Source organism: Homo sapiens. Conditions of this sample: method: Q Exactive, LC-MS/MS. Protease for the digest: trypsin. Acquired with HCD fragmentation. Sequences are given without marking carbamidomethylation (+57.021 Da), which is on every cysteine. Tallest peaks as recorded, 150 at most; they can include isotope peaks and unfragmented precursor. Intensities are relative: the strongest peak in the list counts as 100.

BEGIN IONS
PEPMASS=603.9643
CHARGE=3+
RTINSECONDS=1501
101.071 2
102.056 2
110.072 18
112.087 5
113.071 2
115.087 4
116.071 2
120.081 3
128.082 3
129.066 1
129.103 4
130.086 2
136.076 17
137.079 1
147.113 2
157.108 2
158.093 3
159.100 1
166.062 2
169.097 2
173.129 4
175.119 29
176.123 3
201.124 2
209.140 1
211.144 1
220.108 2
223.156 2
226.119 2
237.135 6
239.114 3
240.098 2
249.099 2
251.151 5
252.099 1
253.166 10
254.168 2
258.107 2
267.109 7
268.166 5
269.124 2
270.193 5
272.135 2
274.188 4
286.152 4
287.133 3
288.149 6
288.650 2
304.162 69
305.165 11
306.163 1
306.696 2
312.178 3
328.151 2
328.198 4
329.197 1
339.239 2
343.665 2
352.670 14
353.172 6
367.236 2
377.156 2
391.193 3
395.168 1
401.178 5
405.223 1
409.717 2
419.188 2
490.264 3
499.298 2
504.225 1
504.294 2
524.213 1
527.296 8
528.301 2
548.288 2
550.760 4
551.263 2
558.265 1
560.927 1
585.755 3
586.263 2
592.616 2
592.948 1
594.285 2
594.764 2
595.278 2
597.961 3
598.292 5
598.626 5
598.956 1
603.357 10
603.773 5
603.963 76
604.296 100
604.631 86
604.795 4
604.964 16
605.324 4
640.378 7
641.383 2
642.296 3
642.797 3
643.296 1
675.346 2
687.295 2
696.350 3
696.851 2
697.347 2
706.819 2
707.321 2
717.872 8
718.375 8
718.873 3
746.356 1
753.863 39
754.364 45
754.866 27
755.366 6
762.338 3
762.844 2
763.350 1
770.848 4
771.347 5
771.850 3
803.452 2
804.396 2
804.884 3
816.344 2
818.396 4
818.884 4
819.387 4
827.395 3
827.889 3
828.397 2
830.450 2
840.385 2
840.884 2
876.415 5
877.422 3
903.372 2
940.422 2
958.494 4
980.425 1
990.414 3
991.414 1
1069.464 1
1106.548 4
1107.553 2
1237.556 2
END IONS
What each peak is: 101.071 = imm(Q) | 102.056 = imm(E) | 112.087 = imm(R-NH3) | 136.076 = imm(Y) | 137.079 = imm(Y) M+1 | 157.108 = y1-H2O | 158.093 = y1-NH3 | 175.119 = y1 | 176.123 = y1 M+1 | 240.098 = internal QE-H2O | 253.166 = b2-NH3 | 254.168 = b2-NH3 M+1 | 258.107 = internal QE | 270.193 = b2 | 272.135 = internal RD | 286.152 = y2-H2O | 287.133 = y2-NH3 | 288.149 = y4(2+) | 288.650 = y4(2+) M+1 | 304.162 = y2 | 305.165 = y2 M+1 | 312.178 = b5-NH3(2+) | 343.665 = y5-H2O(2+) | 352.670 = y5(2+) | 353.172 = y5(2+) M+1 | 401.178 = y3-H2O | 419.188 = y3 | 499.298 = a4 | 504.225 = y8(2+) | 527.296 = b4 | 528.301 = b4 M+1 | 558.265 = y4-NH3 | 585.755 = y9(2+) | 597.961 = precursor-H2O(3+) | 598.292 = precursor-NH3(3+) | 598.626 = precursor-NH3(3+) M+1 | 598.956 = precursor-NH3(3+) M+2 | 603.963 = precursor(3+) | 604.296 = precursor(3+) M+1 | 604.631 = precursor(3+) M+2 | 604.964 = precursor(3+) M+3 | 640.378 = b5 | 641.383 = b5 M+1 | 642.296 = y10(2+) | 642.797 = y10(2+) M+1 | 643.296 = y10(2+) M+2 | 696.350 = b11(2+) | 696.851 = b11(2+) M+1 | 697.347 = b11(2+) M+2 | 706.819 = y11(2+) | 707.321 = y11(2+) M+1 | 753.863 = b12(2+) | 754.364 = b12(2+) M+1 | 754.866 = b12(2+) M+2 | 755.366 = b12(2+) M+3 | 762.338 = y12-NH3(2+) | 762.844 = y12-NH3(2+) M+1 | 763.350 = y12-NH3(2+) M+2 | 770.848 = y12(2+) | 771.347 = y12(2+) M+1 | 771.850 = y12(2+) M+2 | 816.344 = y6-NH3 | 840.385 = y13-NH3(2+) | 840.884 = y13-NH3(2+) M+1 | 990.414 = y8-NH3 | 991.414 = y8-NH3 M+1 | 1106.548 = b9 | 1107.553 = b9 M+1
Assignment: LRQEIYSSEERDER, almost certain, 99%
Monoisotopic mass: 1808.8653 Da
Mass error: +3.2 ppm
Intensity explained: 74%
From protein: Transferrin receptor protein 2 (TFR2, Q9UP52)
Protein's organism: Homo sapiens
Measured neutral mass: 1808.871 Da